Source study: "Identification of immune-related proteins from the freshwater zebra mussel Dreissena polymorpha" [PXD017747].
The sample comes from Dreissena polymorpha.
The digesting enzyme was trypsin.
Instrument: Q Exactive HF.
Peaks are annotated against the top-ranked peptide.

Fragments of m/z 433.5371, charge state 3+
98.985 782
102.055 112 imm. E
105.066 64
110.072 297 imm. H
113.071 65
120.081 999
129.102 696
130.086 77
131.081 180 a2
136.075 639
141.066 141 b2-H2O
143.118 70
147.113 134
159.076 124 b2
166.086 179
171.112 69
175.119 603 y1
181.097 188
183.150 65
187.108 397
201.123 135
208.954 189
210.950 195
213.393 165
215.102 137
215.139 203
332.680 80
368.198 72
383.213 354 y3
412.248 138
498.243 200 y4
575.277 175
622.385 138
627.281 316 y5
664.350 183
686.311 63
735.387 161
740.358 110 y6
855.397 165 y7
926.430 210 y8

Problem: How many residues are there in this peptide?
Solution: Peptide length = 12 residues.

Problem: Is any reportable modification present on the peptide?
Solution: Modifications to report: none.

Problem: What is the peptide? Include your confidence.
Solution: {"ASDVADIEDHAR": "99%"}

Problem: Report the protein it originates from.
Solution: Gamma-soluble NSF attachment protein (DPMN_174088, A0A9D4II96), residues 140 to 151.